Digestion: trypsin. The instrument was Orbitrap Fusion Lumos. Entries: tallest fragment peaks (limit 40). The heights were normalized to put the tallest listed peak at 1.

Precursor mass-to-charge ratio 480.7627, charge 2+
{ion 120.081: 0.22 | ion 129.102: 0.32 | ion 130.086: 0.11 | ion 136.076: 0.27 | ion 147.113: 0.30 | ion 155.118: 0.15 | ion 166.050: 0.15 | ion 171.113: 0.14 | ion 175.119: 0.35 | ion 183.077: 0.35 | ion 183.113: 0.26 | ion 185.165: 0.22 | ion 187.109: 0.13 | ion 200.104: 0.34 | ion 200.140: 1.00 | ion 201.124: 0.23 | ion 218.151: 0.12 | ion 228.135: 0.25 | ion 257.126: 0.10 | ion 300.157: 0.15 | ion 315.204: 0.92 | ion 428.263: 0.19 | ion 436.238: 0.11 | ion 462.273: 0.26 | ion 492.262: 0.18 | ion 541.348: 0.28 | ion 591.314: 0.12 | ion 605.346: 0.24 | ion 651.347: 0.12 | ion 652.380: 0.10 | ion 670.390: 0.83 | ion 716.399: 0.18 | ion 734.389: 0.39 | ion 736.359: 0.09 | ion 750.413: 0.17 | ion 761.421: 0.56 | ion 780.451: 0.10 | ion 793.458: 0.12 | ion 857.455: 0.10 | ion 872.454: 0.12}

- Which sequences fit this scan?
  AQGLEFPAK (0.99)

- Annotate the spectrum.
  - F immonium, 120.081
- y1-H2O, 129.102
- y1-NH3, 130.086
- y1, 147.113
- b2-NH3, 183.077
- b2, 200.104
- y2-H2O, 200.140
- y2-NH3, 201.124
- y2, 218.151
- b3, 257.126
- GLE internal, 300.157
- y3, 315.204
- y8-H2O^2+, 436.238
- y4, 462.273
- y5, 591.314
- y7, 761.421
- y8-NH3, 872.454

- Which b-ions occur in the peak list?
  b2 and b3.